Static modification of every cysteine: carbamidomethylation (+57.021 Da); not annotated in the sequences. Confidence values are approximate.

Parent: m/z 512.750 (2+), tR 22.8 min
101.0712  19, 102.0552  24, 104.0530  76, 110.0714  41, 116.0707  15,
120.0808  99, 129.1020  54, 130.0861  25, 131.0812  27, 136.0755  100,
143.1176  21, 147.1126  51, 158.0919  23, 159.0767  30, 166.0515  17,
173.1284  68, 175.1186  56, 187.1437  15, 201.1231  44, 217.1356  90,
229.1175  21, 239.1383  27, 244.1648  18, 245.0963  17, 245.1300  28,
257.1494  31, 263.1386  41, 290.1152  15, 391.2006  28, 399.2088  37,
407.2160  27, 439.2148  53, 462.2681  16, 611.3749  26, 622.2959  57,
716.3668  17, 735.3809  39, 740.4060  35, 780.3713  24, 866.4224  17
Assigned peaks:
imm M: 104.0530
y5: 622.2959
y1: 175.1186
y6: 735.3809
b2: 159.0767
a2: 131.0812
y1-NH3: 158.0919
y7: 866.4224
y4: 462.2681
b3: 290.1152
Peptide: SAMLCLSSR, 0.99
Molecular formula: C40H73N13O14S2 | Explained intensity: 24% | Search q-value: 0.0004 | Order not fixed by the main ion series: S1-A2, L6-S8

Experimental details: This one is from Arabidopsis thaliana. Sample conditions: material: anthers; time: flower stage 12-15; genotype: QQS overexpression (35S:QQS-GFP); extract: anti-GFP immunoprecipitation. Digestion: trypsin. Instrument and fragmentation method: LTQ, HCD.